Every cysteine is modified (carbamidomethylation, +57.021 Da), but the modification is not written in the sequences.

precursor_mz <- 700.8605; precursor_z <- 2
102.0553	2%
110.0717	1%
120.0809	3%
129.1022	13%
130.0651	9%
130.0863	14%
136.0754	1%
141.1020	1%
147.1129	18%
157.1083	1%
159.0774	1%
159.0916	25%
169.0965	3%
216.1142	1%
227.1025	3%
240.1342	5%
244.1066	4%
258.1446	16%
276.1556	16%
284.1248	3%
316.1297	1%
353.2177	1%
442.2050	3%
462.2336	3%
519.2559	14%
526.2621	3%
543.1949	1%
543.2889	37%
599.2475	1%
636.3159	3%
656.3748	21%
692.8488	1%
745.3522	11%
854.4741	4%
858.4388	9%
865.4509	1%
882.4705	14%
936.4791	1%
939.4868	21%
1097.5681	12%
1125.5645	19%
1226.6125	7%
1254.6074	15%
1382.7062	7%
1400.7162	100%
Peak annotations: 147.1129 y1 +K, 276.1556 y2 +E, 462.2336 y3 +W, 519.2559 y4 +G, 745.3522 y6 +PE, 858.4388 y7 +L, 543.2889 b5, 656.3748 b6 +L, 882.4705 b8 +PE, 939.4868 b9 +G, 1125.5645 b10 +W, 1254.6074 b11 +E, 129.1022 y1-H2O, 130.0863 y1-NH3, 258.1446 y2-H2O, 1226.6125 y11-H2O, 526.2621 b5-NH3, 865.4509 b8-NH3, 854.4741 a8, 1097.5681 a10, 1400.7162 precursor, 159.0774 internal TG, 216.1142 internal GW-CO, 227.1025 internal PE, 244.1066 internal GW, 284.1248 internal PEG, 316.1297 internal WE, 599.2475 internal PEGWE, 102.0553 Imm-E, 159.0916 Imm-W
Peptide matches: {"RLTGDLPEGWEK": "99%"}
Calculated monoisotopic mass: 1399.7096 Da | Error: -2.2 ppm | Protein's organism: Verticillium dahliae | Order not shown by the fragments: R1-D5, P7-E8

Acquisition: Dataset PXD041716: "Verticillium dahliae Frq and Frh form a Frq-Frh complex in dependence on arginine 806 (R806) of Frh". The biological material was derived from Verticillium dahliae JR2. Recorded for this sample: strain: JR2; material: mycelium; medium: simulated xylem medium; time: 2 days; extract: GFP pull-down eluate. The protein sample was treated with trypsin for digestion. Note that the instrument was Q Exactive HF. The software merged each recognised isotope cluster into one peak at charge 1.